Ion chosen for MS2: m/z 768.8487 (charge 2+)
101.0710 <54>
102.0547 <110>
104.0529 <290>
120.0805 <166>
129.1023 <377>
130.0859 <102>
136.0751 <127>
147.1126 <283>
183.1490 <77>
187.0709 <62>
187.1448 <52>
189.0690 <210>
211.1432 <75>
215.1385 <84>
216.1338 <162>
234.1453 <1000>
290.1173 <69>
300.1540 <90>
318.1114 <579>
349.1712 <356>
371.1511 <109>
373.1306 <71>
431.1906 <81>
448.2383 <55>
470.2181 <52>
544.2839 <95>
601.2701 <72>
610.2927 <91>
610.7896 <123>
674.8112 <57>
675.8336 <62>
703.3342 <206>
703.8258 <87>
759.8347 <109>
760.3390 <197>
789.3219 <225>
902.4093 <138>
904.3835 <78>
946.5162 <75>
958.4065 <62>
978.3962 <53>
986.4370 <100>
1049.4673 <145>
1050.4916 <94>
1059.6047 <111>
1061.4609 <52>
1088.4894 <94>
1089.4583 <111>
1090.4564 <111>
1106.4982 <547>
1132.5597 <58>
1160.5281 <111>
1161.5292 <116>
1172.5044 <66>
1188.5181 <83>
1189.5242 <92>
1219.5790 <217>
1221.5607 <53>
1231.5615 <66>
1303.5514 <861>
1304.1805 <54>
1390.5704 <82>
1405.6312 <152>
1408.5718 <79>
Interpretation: MGELGFLGMMVDSK + a sodium ion in place of a proton (+21.982 Da) (site open) [0.90]
Source protein: Cyclohex-1-ene-1-carbonyl-CoA dehydrogenase (Celly_2036, F0RDU7); Species: Cellulophaga lytica; Observed mass: 1535.683 Da
Fragment ions: immonium E = 102.0547; immonium M = 104.0529; immonium F = 120.0805; y1-H2O = 129.1023; y1-NH3 = 130.0859; y1 = 147.1126; internal GE = 187.0709; b2 = 189.0690; y2-H2O = 216.1338; y2 = 234.1453; a3 = 290.1173; internal GEL = 300.1540; b3 = 318.1114; y3 = 371.1511; b4 = 431.1906; y4 = 470.2181; y5 = 601.2701; y11++ = 610.2927; y11++ M+1 = 610.7896; y12++ = 674.8112; y13++ = 703.3342; precursor-H2O++ = 759.8347; precursor-NH3++ = 760.3390; y7 = 789.3219; y8 = 902.4093; y9 = 1049.4673; y10-H2O = 1088.4894; y10-NH3 = 1089.4583; y10-NH3 M+1 = 1090.4564; y10 = 1106.4982; y11 = 1219.5790; b12 = 1303.5514; b13 = 1390.5704; y13 = 1405.6312

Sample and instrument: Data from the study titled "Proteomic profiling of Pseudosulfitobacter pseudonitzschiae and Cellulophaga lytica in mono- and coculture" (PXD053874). The study covers Cellulophaga lytica and Pseudosulfitobacter pseudonitzschiae. Sample conditions: material: cells from agar colonies; medium: RMAR agar (1.2% agar). The digestion used trypsin. Instrument: Orbitrap Exploris 480; fragmentation: HCD.